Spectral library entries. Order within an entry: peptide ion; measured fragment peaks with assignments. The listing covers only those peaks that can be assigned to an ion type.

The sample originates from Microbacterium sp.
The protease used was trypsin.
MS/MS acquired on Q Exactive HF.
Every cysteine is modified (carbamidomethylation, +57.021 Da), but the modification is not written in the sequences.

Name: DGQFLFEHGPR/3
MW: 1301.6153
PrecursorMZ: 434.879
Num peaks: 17
101.071 32 Q immonium
110.071 16 H immonium
120.081 100 F immonium
145.060 16 a2
155.045 9 b2-H2O
173.055 30 b2
175.120 10 y1
233.165 54 internal FL-CO
261.160 15 internal FL
301.114 8 b3
329.191 55 y3
371.684 10 y6++
428.225 10 y7++
466.252 48 y4
501.758 11 y8++
595.295 46 y5
742.362 71 y6
Conf.: high

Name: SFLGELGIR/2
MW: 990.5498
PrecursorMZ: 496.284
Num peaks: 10
86.097 19 L/I immonium
120.081 8 F immonium
171.114 5 internal LG
175.119 6 y1
207.112 100 a2
235.107 30 b2
345.223 7 y3
458.311 7 y4
644.375 49 y6
757.456 54 y7
Conf.: high

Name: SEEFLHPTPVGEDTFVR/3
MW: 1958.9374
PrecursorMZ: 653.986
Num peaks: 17
175.119 11 y1
189.087 100 a2
217.081 62 b2
235.118 17 internal HP
251.149 5 internal LH
277.116 6 internal EF
398.217 7 internal FLH
522.302 34 y4
527.260 10 internal EFLH
637.328 19 y5
743.337 7 b6
766.370 8 y6
823.399 69 y7
922.462 10 y8
941.432 10 b8
1019.513 17 y9
1217.620 60 y11
Conf.: high